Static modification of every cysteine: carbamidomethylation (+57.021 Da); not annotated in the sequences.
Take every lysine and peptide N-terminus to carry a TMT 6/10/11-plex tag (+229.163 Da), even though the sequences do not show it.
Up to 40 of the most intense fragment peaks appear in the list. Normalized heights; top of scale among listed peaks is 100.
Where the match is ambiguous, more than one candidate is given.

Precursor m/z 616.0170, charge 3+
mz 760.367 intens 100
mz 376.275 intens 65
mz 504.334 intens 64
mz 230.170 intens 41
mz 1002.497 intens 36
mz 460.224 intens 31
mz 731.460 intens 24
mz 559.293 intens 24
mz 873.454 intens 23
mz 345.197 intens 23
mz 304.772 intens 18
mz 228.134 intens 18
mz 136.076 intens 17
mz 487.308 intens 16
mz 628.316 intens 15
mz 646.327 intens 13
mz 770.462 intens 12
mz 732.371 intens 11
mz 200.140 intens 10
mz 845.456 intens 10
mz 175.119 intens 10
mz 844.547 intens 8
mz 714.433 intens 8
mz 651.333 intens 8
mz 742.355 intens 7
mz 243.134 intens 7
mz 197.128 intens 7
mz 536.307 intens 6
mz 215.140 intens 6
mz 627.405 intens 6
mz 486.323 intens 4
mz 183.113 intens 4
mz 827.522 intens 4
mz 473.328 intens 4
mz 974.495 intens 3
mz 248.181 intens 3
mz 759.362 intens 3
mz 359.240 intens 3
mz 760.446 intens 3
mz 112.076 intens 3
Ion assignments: 200.140 internal-NL-CO, 215.140 internal-LE-CO, 228.134 internal-NL, 230.170 tag ion, 243.134 internal-LE, 345.197 b(1), 376.275 y(1), 460.224 b(2), 486.323 y(2)-H2O, 487.308 y(2)-NH3, 504.334 y(2), 559.293 b(3), 628.316 b(4)-H2O, 646.327 b(4), 714.433 y(4)-NH3, 731.460 y(4), 732.371 a(5), 742.355 b(5)-H2O, 760.367 b(5), 827.522 y(5)-NH3, 844.547 y(5), 845.456 a(6), 873.454 b(6), 974.495 a(7), 1002.497 b(7)
Suggested sequence: N(deam)DVSNLELNLQK (very strong, 99%)
Bonds covered: 10 of 11 | From protein: Myosin (A0A023PPQ5) | Protein positions: 951-962

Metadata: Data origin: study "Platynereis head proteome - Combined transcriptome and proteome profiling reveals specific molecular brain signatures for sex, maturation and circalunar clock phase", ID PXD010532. organism=Platynereis dumerilii. The study profiles head proteomes of the marine annelid Platynereis dumerilii across sex, sexual maturation stage (immature, premature, mature) and circalunar phase (new moon versus free-running full moon), alongside transcriptomes from the same samples. A second TMT set compared immature animals at new moon and free-running full moon to confirm the strong lunar regulation of proteins. The sample: material: head; time: immature; mixed in run: new moon and free-running full moon, immature heads. Proteolysis: trypsin. Tandem mass spectra were obtained on Q Exactive by means of HCD fragmentation.